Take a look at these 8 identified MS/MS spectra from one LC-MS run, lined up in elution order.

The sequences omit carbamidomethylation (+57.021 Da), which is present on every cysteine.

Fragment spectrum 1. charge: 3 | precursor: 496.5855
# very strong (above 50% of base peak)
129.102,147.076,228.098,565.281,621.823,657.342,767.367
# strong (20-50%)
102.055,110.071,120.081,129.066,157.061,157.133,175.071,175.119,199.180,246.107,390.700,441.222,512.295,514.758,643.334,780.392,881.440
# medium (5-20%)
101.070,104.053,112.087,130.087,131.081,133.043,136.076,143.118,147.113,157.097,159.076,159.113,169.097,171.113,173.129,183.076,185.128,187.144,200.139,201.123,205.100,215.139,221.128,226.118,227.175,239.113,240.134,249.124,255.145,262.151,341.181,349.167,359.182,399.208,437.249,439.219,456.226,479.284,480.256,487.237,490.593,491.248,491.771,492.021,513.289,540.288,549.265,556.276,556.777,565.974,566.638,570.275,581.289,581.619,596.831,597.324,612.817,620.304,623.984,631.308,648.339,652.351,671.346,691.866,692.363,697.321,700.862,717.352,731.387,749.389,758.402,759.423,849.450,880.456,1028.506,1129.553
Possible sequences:
1) SSALTFTHMLHSR, probability 99%
Formula: C64H102N20O19S; Share of listed intensity explained: 62%
Peak identities: immonium M = 104.053, immonium H = 110.071, immonium R-NH3 = 112.087, immonium F = 120.081, int(SA-CO) = 131.081, a_2 = 147.076, b_2-H2O = 157.061, int(AL-CO) = 157.133, int(SA) = 159.076, b_2 = 175.071, y_1 = 175.119, int(AL) = 185.128, int(LT-CO) = 187.144, int(LT) = 215.139, int(TF-CO) = 221.128, b_3-H2O = 228.098, int(TH) = 239.113, b_3 = 246.107, int(TF) = 249.124, y_2 = 262.151, b_4-H2O = 341.181, y_6 2+ = 390.700, y_3 = 399.208, y_7 2+ = 441.222, y_4 = 512.295, y_8 2+ = 514.758, y_9-H2O 2+ = 556.276, y_9-H2O 2+ 13C = 556.777, y_9 2+ = 565.281, y_10-H2O 2+ = 612.817, y_10 2+ = 621.823, y_5 = 643.334, y_11-H2O 2+ = 648.339, y_11 2+ = 657.342, y_12 2+ = 700.862, y_6 = 780.392, y_7 = 881.440, y_8 = 1028.506, y_9 = 1129.553

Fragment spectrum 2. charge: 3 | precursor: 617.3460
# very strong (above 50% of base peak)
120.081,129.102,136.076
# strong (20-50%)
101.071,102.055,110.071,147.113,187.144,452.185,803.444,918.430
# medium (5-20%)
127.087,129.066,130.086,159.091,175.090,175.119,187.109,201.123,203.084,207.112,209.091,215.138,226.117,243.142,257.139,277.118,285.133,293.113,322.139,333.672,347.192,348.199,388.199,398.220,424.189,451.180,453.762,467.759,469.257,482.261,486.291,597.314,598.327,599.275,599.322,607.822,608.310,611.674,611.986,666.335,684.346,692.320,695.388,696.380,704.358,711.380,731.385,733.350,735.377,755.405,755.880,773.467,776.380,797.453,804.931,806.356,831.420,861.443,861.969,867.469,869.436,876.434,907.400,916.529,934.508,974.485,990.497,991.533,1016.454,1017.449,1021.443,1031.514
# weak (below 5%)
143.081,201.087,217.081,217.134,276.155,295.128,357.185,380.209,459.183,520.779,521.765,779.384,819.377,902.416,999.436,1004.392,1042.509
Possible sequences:
1) KIVNLDNHIALACAGLK, probability 90%
Formula: C81H140N24O23S; Share of listed intensity explained: 21%
Peak identities: immonium H = 110.071, y_1-H2O = 129.102, y_1-NH3 = 130.086, y_1 = 147.113, b_8 2+ = 467.759, parent-NH3 3+ = 611.674, b_7 = 797.453, y_8 = 803.444, y_15 2+ = 804.931, y_9 = 916.529, b_8 = 934.508
Probable co-eluting peptide: HFLAQSFNTNEDTAEK, charge 3, m/z 617.95; its peaks: y_2 = 276.155, b_2 = 285.133, y_3 = 347.192, b_3 = 398.220, b_4 = 469.257, b_5 = 597.314, b_6 = 684.346, y_7 = 806.356, b_7 = 831.420, y_8 = 907.400, y_9 = 1021.443

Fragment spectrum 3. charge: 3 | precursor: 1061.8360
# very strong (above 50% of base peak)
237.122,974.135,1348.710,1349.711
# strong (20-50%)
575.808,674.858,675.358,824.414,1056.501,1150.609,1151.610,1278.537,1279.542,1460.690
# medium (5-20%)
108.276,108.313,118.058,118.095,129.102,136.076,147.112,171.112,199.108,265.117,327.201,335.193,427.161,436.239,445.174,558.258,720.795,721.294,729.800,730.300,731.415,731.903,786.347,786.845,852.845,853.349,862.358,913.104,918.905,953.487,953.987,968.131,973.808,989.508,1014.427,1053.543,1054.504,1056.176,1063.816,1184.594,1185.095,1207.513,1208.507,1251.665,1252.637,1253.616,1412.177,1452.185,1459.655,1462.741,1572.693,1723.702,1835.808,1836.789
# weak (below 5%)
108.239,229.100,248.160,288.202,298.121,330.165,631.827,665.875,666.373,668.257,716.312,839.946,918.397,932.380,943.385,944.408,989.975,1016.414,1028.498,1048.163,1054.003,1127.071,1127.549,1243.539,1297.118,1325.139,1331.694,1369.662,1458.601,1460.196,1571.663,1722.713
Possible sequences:
1) TYPSSGSHDQFAPMSELPTPTKPQYTSTK, probability 99%
Formula: C140H211N35O48S; Share of listed intensity explained: 54%
Peak identities: y_1-H2O = 129.102, immonium Y = 136.076, y_1 = 147.112, a_2 = 237.122, y_2 = 248.160, b_2 = 265.117, int(PTK) = 327.201, int(SEL) = 330.165, y_3 = 335.193, y_4 = 436.239, int(PMSE) = 445.174, int(PMSEL) = 558.258, y_10 2+ = 575.808, y_12 2+ = 674.858, y_12 2+ 13C = 675.358, y_7 = 824.414, b_16-H2O 2+ = 852.845, b_16-NH3 2+ = 853.349, b_17 2+ = 918.397, b_17 2+ 13C = 918.905, b_9 = 932.380, y_17 2+ = 953.487, y_17 2+ 13C = 953.987, y_9 = 1053.543, parent-NH3 3+ = 1056.176, parent-NH3 3+ 13C = 1056.501, y_10 = 1150.609, y_10 13C = 1151.610, b_11 = 1207.513, b_11 13C = 1208.507, y_11 = 1251.665, b_12 = 1278.537, b_12 13C = 1279.542, y_12-NH3 = 1331.694, y_12 = 1348.710, y_12 13C = 1349.711, b_27-H2O 2+ = 1459.655, y_27 2+ = 1460.196, b_16 = 1722.713, b_17 = 1835.808

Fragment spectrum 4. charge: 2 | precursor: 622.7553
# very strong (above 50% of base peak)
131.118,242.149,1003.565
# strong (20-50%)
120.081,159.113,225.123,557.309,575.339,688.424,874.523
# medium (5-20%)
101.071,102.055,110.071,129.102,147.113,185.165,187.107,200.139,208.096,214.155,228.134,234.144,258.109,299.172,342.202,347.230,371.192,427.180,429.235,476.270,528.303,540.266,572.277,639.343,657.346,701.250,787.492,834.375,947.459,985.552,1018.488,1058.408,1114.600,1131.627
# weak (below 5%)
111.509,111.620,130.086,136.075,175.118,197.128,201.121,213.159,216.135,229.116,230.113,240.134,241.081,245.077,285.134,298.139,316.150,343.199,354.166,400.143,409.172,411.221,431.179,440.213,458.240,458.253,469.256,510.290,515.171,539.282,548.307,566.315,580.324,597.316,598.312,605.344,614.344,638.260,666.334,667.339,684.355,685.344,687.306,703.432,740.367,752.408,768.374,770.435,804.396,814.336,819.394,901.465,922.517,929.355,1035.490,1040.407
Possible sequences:
1) SVEDIWDHED, probability 90%
Formula: C53H73N13O22; Share of listed intensity explained: 11%
Peak identities: immonium E = 102.055, immonium H = 110.071, a_2 = 159.113, b_2 = 187.107, y_2-H2O = 245.077, b_3-H2O = 298.139, b_3 = 316.150, y_3 = 400.143, b_4 = 431.179, y_4 = 515.171, y_5 = 701.250, y_6 = 814.336, y_7 = 929.355, y_8-H2O = 1040.407, y_8 = 1058.408
Probable co-eluting peptide: LQESVIVEISK, charge 2, m/z 622.86; its peaks: y_1 = 147.113, y_2 = 234.144, b_2 = 242.149, y_3 = 347.230, b_3 = 371.192, y_4 = 476.270, y_5 = 575.339, y_6 = 688.424, y_7 = 787.492, y_8 = 874.523, y_9 = 1003.565, y_10 = 1131.627

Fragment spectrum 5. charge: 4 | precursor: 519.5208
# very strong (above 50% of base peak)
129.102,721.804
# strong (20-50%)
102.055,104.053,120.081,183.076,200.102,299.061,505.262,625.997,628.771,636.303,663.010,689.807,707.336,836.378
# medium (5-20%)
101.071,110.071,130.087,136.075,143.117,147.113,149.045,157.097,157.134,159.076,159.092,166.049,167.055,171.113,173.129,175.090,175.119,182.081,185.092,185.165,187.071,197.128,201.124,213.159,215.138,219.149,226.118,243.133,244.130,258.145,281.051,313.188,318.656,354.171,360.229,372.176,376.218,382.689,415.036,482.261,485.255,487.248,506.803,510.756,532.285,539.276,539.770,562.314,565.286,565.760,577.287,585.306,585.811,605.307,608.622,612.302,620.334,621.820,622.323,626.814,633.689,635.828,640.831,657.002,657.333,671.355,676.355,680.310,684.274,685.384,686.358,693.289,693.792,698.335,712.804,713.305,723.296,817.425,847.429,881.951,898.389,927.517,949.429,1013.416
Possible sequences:
1) AQLEELKKDALEAMETQK, probability 99%
Formula: C88H151N23O32S; Share of listed intensity explained: 36%
Peak identities: immonium Q = 101.071, immonium E = 102.055, immonium M = 104.053, y_1-H2O = 129.102, y_1-NH3 = 130.087, y_1 = 147.113, b_2-NH3 = 183.076, b_2 = 200.102, y_4-H2O 2+ = 244.130, y_2-NH3 = 258.145, b_3 = 313.188, y_5 2+ = 318.656, y_6 2+ = 354.171, int(LEE) = 372.176, y_3 = 376.218, y_4-H2O = 487.248, y_4 = 505.262, y_9 2+ = 510.756, y_16 3+ = 625.997, y_5 = 636.303, b_12-NH3 2+ = 676.355, y_6 = 707.336, y_14 2+ = 817.425, y_7 = 836.378, y_15 2+ = 881.951

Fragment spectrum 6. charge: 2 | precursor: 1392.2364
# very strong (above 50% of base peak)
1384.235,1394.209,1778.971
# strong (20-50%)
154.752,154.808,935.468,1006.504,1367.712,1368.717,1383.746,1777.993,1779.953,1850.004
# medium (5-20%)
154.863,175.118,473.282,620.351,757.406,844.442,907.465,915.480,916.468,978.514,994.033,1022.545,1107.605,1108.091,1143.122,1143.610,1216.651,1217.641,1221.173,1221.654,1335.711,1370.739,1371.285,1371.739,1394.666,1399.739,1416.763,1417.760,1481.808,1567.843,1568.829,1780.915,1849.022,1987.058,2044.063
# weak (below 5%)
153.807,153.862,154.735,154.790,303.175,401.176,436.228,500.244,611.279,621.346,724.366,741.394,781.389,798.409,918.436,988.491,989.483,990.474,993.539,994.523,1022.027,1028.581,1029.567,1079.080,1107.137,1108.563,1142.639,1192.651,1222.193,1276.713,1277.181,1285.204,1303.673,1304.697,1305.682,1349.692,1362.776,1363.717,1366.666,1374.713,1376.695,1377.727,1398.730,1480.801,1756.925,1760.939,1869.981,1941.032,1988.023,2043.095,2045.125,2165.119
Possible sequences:
1) NTQGVAGLGHAPISLPNQLASHFGLQR, probability 99%
Formula: C122H195N39O36; Share of listed intensity explained: 38%
Peak identities: y_1 = 175.118, y_2 = 303.175, b_4 = 401.176, y_4 = 473.282, b_5 = 500.244, b_7-NH3 = 611.279, y_5 = 620.351, b_8-NH3 = 724.366, b_8 = 741.394, y_6 = 757.406, b_9-NH3 = 781.389, b_9 = 798.409, y_7 = 844.442, y_8 = 915.480, b_10-NH3 = 918.436, b_10 = 935.468, a_11 = 978.514, b_11-H2O = 988.491, b_11-NH3 = 989.483, y_18 2+ = 993.539, y_18 2+ 13C = 994.033, b_11 = 1006.504, y_9 = 1028.581, y_22 2+ = 1142.639, b_13 = 1216.651, b_14 = 1303.673, y_12-H2O = 1349.692, y_12 = 1367.712, y_12 13C = 1368.717, parent-NH3 2+ = 1383.746, b_15-H2O = 1398.730, b_15-NH3 = 1399.739, b_15 = 1416.763, b_15 13C = 1417.760, y_13 = 1480.801, y_13 13C = 1481.808, y_14 = 1567.843, y_16-NH3 = 1760.939, y_16 = 1777.993, y_17 = 1849.022, y_19 = 2043.095

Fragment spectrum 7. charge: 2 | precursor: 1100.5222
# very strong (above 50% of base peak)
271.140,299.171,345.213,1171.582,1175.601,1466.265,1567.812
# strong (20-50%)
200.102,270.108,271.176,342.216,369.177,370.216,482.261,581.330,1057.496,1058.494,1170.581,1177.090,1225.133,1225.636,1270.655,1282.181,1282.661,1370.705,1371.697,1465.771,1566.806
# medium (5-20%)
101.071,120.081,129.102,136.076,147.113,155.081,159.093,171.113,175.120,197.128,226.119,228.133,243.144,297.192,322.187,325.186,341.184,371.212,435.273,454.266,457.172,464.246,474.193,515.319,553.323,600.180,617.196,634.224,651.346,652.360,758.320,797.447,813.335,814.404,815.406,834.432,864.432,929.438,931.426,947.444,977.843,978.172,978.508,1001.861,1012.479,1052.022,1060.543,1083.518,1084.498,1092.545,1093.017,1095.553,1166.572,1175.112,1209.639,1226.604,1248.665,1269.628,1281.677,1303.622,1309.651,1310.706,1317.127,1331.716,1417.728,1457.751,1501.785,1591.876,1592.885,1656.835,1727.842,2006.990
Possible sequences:
1) TGNSNCPVTVLQDYSEIFR, probability 90%
Formula: C94H146N26O33S; Share of listed intensity explained: 16%
Peak identities: immonium Q = 101.071, immonium F = 120.081, immonium Y = 136.076, y_1 = 175.120, y_2 = 322.187, y_3 = 435.273, b_5-NH3 = 457.172, b_5 = 474.193, b_6-NH3 = 617.196, b_6 = 634.224, y_5 = 651.346, y_6 = 814.404, y_7 = 929.438, y_17-H2O 2+ = 1012.479, y_8 = 1057.496, y_8 13C = 1058.494, y_9 = 1170.581, y_10 = 1269.628, y_11 = 1370.705, y_13 = 1566.806

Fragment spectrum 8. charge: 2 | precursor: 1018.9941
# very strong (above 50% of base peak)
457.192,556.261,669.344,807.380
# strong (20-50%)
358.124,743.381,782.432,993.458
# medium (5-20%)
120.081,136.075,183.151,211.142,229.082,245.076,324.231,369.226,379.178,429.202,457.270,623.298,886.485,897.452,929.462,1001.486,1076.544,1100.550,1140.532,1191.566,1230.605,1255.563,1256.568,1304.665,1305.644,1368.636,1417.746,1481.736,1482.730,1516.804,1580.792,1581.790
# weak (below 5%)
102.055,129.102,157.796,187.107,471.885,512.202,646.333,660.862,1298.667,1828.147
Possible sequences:
1) [Acetyl]-ADEVVLLDFWPSPFGM[Oxidation]R, probability 99%
Formula: C95H137N21O27S; Share of listed intensity explained: 79%
Peak identities: immonium E = 102.055, immonium F = 120.081, b_2 = 229.082, int(DE) = 245.076, b_3 = 358.124, y_3 = 379.178, b_4 = 457.192, b_5 = 556.261, y_5 = 623.298, y_6-CH4SO = 646.333, b_6 = 669.344, y_7-CH4SO = 743.381, b_7 = 782.432, y_7 = 807.380, b_8 = 897.452, y_8-CH4SO = 929.462, y_8 = 993.458, y_9 = 1140.532, b_10 = 1230.605, y_10 = 1255.563, y_10 13C = 1256.568, y_11 = 1368.636, y_12 = 1481.736, y_12 13C = 1482.730, y_13 = 1580.792, y_13 13C = 1581.790

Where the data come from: The sample: material: tempeh; extract: SDS lysate, S-Trap tryptic peptides. Digestion protease: trypsin. The spectra come from Orbitrap Exploris 480, and fragmentation was by HCD.